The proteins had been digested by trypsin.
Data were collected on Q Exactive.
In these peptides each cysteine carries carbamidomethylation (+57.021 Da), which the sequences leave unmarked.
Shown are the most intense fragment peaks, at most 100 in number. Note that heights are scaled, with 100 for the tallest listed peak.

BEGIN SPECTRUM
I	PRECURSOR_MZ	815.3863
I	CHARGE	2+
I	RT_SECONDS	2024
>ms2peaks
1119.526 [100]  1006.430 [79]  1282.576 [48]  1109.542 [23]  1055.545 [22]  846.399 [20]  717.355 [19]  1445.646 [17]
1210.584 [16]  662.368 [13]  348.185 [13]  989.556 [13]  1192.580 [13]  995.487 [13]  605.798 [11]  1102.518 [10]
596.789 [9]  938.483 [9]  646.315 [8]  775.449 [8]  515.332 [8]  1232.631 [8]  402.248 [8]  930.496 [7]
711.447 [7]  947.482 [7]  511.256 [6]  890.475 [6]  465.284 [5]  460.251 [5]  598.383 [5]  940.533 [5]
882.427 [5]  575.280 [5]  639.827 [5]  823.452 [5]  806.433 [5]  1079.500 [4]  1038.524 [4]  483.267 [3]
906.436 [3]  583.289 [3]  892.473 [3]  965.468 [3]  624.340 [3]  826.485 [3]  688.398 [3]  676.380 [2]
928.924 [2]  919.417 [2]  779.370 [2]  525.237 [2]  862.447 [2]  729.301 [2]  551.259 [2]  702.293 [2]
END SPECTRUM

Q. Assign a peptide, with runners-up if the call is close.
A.
#1 ALYYLCEAADDAVR: 99%

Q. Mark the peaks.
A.
  1006.430 y9
  1282.576 y11
  846.399 y8
  717.355 y7
  1445.646 y12
  646.315 y6
  511.256 b4
  460.251 y4
  575.280 y5
  624.340 b5
  551.259 y10-H2O++

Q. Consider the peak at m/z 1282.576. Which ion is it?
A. Assignment for m/z 1282.576: y11, i.e. the last 11 residues (YLCEAADDAVR), charge 1+.

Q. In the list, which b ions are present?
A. b4 and b5.

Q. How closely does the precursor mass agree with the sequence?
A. Calculated m/z: 815.3825; error: +4.7 ppm.